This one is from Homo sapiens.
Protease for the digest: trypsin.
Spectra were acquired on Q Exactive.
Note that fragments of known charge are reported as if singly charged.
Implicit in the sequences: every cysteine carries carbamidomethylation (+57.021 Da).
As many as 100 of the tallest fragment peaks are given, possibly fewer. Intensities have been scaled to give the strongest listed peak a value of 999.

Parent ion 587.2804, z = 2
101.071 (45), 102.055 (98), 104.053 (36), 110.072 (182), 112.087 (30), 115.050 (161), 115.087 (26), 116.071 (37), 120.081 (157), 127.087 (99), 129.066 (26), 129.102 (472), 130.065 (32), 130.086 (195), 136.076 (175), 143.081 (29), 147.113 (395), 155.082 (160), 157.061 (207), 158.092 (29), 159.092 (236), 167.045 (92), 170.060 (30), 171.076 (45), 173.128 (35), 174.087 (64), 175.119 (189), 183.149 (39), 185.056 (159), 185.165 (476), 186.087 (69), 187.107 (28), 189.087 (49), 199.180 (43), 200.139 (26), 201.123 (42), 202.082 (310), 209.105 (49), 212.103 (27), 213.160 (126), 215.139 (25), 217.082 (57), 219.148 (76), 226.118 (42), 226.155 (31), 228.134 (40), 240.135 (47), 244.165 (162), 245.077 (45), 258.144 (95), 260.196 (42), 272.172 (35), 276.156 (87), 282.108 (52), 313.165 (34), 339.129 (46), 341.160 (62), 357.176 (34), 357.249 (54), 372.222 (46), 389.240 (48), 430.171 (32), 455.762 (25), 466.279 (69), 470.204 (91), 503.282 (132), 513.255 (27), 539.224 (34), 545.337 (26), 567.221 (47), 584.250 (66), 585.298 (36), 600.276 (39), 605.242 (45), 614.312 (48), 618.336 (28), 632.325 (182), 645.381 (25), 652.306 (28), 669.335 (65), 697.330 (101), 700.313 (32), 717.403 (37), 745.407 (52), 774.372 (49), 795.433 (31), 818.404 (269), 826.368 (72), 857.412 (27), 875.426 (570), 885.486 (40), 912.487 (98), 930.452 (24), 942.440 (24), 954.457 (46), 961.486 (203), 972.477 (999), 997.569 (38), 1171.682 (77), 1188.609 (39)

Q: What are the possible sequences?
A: SNPGWENLEK
Confidence in the match: 0.99
Also possible: none close

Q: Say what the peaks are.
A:
147.113: y1 +K
276.156: y2 +E
389.240: y3 +L
503.282: y4 +N
632.325: y5 +E
818.404: y6 +W
875.426: y7 +G
972.477: y8 +P
202.082: b2 +SN
129.102: y1-H2O
130.086: y1-NH3
258.144: y2-H2O
614.312: y5-H2O
857.412: y7-H2O
185.056: b2-NH3
282.108: b3-NH3
339.129: b4-NH3
174.087: a2
127.087: int PG-CO
155.082: int PG
200.139: int NL-CO
212.103: int NP
228.134: int NL
341.160: int PGW
357.176: int ENL
430.171: int WEN
470.204: int PGWE
584.250: int PGWEN
697.330: int PGWENL
102.055: E immonium
159.092: W immonium

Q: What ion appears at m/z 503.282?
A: The identity of the m/z 503.282 peak is y4: the last 4 residues (NLEK), charge 1+.

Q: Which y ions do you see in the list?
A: y1, y2, y3, y4, y5, y6, y7 and y8.

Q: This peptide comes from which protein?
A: Bifunctional polynucleotide phosphatase/kinase (PNKP, Q96T60), residues 143 to 152.

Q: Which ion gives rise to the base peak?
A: At m/z 972.477 the ion is y8, which denotes the last 8 residues (PGWENLEK), charge 1+.